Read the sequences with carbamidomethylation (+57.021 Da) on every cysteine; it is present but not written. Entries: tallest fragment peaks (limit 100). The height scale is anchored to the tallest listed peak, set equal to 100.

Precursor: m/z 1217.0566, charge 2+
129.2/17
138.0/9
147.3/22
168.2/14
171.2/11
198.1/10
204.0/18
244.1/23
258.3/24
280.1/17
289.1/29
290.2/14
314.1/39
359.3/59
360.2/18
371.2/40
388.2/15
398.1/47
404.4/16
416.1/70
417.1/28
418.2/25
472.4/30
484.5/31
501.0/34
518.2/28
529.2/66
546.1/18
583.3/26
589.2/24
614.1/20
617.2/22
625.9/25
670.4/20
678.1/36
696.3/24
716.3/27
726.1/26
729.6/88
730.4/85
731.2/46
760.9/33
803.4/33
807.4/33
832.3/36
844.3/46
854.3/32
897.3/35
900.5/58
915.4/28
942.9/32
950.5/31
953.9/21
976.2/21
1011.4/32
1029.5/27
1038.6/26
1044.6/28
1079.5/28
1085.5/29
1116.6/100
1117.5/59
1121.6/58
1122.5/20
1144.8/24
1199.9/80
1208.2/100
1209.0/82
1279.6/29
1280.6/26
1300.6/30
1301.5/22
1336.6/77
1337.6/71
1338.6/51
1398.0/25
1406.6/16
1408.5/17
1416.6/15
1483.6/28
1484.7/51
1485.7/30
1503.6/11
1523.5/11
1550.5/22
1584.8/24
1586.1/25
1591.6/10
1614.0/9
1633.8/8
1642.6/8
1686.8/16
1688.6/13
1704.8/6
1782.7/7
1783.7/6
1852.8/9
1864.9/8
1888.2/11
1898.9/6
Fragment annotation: y3 +IVK (359.3), y4 +I (472.4), y6 +PC (729.6), y8 +GN (900.5), y10 +SE (1116.6), y11 +Y (1279.6), y12 +G (1336.6), y13 +F (1483.6), y14 +T (1584.8), b2 +QC (289.1), b5 +SGL (546.1), b9 (950.5), b16 (1704.8), y16-H2O (1782.7), b4-NH3 (416.1), b5-NH3 (529.2), b8-NH3 (832.3), b10-H2O (1079.5), a5 (518.2), y9 or y19++ (1029.5), p-H2O++ (1208.2), y3 iso1 (360.2), y10 iso1 (1117.5), y11 iso1 (1280.6), y12 iso1 (1337.6)
Top hit: QCSGLSDTTFGYSEGNPCIIVK 0.99
Molecular formula: C103H161N27O37S2; Share of listed intensity explained: 36%; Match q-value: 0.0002; Taxon: Danio rerio; Observed mass: 2432.099 Da; Residues the ladder does not order: Q1-C2, S3-L5, S6-T8, S13-E14, G15-N16, P17-C18, I20-K22

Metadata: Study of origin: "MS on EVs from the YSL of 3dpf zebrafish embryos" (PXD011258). The origin of the sample is Danio rerio. The sample: material: extracellular vesicles. The digest was prepared with trypsin. Which instrument and fragmentation? LTQ Orbitrap and HCD. Fragment masses are of low resolution, good to about 0.5 m/z.